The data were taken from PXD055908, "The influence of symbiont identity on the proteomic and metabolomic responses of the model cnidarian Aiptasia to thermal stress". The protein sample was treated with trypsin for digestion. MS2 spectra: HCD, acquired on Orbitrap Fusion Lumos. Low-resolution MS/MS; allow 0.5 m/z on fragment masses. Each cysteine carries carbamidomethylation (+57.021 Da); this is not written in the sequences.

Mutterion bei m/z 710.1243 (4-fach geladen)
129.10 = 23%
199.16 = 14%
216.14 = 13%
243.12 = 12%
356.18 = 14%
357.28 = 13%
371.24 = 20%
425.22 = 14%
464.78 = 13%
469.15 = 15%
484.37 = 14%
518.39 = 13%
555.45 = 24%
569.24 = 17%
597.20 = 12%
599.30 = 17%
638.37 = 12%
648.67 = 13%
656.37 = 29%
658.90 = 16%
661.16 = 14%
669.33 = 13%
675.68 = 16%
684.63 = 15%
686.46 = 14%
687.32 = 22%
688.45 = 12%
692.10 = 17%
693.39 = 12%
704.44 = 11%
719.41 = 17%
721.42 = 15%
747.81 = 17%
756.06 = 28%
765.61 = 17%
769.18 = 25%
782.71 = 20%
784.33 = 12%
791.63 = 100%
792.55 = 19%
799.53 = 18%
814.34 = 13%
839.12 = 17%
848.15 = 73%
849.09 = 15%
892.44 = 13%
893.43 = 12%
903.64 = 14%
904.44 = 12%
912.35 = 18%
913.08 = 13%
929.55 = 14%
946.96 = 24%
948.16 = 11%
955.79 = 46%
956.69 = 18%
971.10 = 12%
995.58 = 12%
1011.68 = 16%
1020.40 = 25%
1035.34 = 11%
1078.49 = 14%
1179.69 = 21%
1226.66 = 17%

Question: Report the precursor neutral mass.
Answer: With 1.00728 as the proton mass, (m/z − 1.00728) × 4 = 2836.468 Da.

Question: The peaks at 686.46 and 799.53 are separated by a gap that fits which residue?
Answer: Subtraction gives 113.07, which matches the residue mass of leucine or isoleucine (L/I) (113.08).

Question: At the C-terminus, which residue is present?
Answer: K = lysine.

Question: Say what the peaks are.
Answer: 371.24 is y3, 484.37 is y4, 555.45 is y5, 656.37 is y6, 1226.66 is y12, 692.10 is y13^2+, 756.06 is y14^2+, 791.63 is y15^2+, 848.15 is y16^2+, 912.35 is y17^2+, 955.79 is y18^2+, 1020.40 is y19^2+, 243.12 is b2, 356.18 is b3, 599.30 is b5, 686.46 is b6, 799.53 is b7, 464.78 is b8^2+, 1035.34 is b19^2+, 129.10 is y1-H2O, 216.14 is y2-H2O, 638.37 is y6-H2O, 669.33 is b6-NH3, 719.41 is b13-H2O^2+

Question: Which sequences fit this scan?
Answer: NKLNESLESQLAQRPSGSEITALHSK 99%

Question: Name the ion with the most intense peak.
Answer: m/z 791.63 is assigned as y15^2+, that is, the last 15 residues (AQRPSGSEITALHSK), charge 2+.

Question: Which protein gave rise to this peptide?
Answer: C2H2-type domain-containing protein (A0A913WR27), residues 300 to 325.

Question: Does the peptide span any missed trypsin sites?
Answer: 1 missed, following K2.

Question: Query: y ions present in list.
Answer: y3, y4, y5, y6, y12, y13, y14, y15, y16, y17, y18 and y19.